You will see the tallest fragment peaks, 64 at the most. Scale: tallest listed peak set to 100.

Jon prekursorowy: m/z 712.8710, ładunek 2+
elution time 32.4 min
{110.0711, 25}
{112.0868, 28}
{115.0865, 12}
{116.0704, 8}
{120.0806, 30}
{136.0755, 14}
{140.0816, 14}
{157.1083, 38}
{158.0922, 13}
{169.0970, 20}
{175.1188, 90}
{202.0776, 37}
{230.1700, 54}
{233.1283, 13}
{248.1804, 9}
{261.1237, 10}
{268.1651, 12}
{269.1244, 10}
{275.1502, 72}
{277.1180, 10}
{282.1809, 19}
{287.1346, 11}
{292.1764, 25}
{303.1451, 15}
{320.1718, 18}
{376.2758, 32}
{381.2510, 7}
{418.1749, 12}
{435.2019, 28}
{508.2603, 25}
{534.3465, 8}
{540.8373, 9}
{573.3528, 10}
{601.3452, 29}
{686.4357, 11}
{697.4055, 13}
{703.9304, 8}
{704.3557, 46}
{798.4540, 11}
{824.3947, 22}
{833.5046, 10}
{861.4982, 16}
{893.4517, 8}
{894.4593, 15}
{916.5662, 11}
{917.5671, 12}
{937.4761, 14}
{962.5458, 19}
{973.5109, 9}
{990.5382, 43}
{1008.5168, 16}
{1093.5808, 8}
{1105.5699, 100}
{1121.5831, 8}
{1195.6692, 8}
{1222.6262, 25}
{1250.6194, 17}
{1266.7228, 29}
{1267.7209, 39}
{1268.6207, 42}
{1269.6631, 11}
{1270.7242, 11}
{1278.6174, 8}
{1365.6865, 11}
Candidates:
* RYPAIIFEMER, probability 0.99
Formula: C65H101N17O17S | Calculated mass: 1423.7282 Da | Precursor error: -0.5 ppm | Explained intensity: 58% | Precursor neutral mass: 1423.727 Da | Order not shown by the fragments: R1-Y2, I6-F7
Assignments:
{110.0711, 25} = ?
{112.0868, 28} = immonium R-17
{115.0865, 12} = ?
{116.0704, 8} = ?
{120.0806, 30} = immonium F
{136.0755, 14} = immonium Y
{140.0816, 14} = ?
{157.1083, 38} = y1-18
{158.0922, 13} = y1-17
{169.0970, 20} = internal-PA
{175.1188, 90} = y1
{202.0776, 37} = ?
{230.1700, 54} = ?
{233.1283, 13} = internal-YP-28
{248.1804, 9} = ?
{261.1237, 10} = internal-YP
{268.1651, 12} = ?
{269.1244, 10} = ?
{275.1502, 72} = ?
{277.1180, 10} = internal-FE
{282.1809, 19} = internal-PAI
{287.1346, 11} = y2-17
{292.1764, 25} = a2
{303.1451, 15} = b2-17
{320.1718, 18} = b2
{376.2758, 32} = ?
{381.2510, 7} = ?
{418.1749, 12} = y3-17
{435.2019, 28} = y3
{508.2603, 25} = ?
{534.3465, 8} = ?
{540.8373, 9} = ?
{573.3528, 10} = a5
{601.3452, 29} = b5
{686.4357, 11} = ?
{697.4055, 13} = b6-17
{703.9304, 8} = ?
{704.3557, 46} = prec-17(2+)
{798.4540, 11} = ?
{824.3947, 22} = y6
{833.5046, 10} = a7
{861.4982, 16} = b7
{893.4517, 8} = ?
{894.4593, 15} = ?
{916.5662, 11} = ?
{917.5671, 12} = ?
{937.4761, 14} = y7
{962.5458, 19} = a8
{973.5109, 9} = b8-17
{990.5382, 43} = b8
{1008.5168, 16} = y8
{1093.5808, 8} = a9
{1105.5699, 100} = y9
{1121.5831, 8} = b9
{1195.6692, 8} = ?
{1222.6262, 25} = a10
{1250.6194, 17} = b10
{1266.7228, 29} = ?
{1267.7209, 39} = ?
{1268.6207, 42} = ?
{1269.6631, 11} = ?
{1270.7242, 11} = ?
{1278.6174, 8} = ?
{1365.6865, 11} = ?

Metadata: The sample comes from Chryseobacterium sp. P567. Sample details: strain: WX1; material: cells; time: 24 h; medium: doxycycline degradation medium. Proteolysis was carried out with trypsin. Instrument: Orbitrap Exploris 480; fragmentation: HCD.